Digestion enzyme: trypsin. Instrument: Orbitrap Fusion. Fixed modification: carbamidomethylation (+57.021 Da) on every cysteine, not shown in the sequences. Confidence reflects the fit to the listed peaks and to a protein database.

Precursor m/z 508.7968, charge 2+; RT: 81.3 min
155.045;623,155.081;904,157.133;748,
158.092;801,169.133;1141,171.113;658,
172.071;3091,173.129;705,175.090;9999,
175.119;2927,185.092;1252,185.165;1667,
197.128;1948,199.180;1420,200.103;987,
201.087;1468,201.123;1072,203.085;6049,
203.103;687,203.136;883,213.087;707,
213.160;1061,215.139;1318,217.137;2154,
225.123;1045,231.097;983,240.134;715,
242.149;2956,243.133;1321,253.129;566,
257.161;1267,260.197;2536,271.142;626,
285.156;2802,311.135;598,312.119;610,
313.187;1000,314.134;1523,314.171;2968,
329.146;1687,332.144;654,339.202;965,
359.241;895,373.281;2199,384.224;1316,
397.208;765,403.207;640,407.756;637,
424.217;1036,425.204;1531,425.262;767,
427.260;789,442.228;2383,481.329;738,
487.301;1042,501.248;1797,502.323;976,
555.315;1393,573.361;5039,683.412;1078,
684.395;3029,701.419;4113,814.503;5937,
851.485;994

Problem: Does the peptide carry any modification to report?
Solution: No, none to report.

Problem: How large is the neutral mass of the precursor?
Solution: 1015.579 Da, obtained as 2 × (m/z − 1.00728).

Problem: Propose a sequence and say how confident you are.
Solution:
* AMLQAELLK (90%)

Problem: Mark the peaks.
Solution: 175.090: a2, 203.085: b2, 260.197: y2, 311.135: internal QAE-H2O, 313.187: internal LQA, 314.171: internal AEL, 329.146: internal QAE, 373.281: y3, 407.756: y7++, 442.228: internal LQAE, 502.323: y4, 573.361: y5, 683.412: y6-H2O, 684.395: y6-NH3, 701.419: y6, 814.503: y7

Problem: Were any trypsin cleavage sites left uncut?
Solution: None.

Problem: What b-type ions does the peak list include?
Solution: b2.

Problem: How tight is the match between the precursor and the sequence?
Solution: Taking 508.7941 as the calculated m/z, the error equals +5.4 ppm.